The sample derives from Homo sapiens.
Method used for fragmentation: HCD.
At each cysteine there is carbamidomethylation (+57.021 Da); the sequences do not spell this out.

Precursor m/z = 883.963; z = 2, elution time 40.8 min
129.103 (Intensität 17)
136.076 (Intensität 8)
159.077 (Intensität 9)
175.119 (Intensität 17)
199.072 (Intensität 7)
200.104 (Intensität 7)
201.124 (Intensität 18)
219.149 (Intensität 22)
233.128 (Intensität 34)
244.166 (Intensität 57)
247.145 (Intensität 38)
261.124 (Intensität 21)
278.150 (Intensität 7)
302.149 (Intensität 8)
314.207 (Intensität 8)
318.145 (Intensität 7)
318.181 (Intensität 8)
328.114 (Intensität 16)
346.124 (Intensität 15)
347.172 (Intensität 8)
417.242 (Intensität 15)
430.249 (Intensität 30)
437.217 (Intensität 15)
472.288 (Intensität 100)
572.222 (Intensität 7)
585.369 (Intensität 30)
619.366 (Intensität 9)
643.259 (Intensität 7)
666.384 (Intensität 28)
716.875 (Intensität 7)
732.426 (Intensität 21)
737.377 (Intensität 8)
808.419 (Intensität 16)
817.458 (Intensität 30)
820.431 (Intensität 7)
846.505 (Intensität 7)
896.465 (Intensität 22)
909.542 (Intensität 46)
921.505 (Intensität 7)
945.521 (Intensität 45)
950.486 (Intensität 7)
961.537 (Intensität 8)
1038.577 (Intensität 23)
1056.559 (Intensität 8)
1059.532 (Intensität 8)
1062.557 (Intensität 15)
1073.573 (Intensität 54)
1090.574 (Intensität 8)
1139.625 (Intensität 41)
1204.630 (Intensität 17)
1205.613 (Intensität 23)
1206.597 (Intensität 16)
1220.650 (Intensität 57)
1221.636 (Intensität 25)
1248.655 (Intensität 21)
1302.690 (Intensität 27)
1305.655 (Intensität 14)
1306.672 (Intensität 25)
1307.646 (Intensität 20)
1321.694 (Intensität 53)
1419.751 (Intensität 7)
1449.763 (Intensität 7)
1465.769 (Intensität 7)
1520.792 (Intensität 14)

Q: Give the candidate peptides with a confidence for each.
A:
- VFAQTFQQTMLPSIR, probability 99%

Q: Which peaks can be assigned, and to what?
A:
m/z 175.119: y1
m/z 219.149: a2
m/z 247.145: b2
m/z 318.181: b3
m/z 347.172: internal FAQ
m/z 472.288: y4
m/z 585.369: y5
m/z 716.875: y12-NH3²⁺
m/z 817.458: y7
m/z 945.521: y8
m/z 950.486: b8
m/z 1056.559: y9-NH3
m/z 1073.573: y9
m/z 1220.650: y10
m/z 1321.694: y11
m/z 1449.763: y12
m/z 1520.792: y13

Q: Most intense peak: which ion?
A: You are looking at y4 at m/z 472.288, which corresponds to the last 4 residues (PSIR), charge 1+.

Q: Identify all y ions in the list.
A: y1, y4, y5, y7, y8, y9, y10, y11, y12 and y13.

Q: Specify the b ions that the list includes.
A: b2, b3 and b8.

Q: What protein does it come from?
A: E3 ubiquitin-protein ligase HECTD1 (HECTD1, Q9ULT8), residues 527 to 541.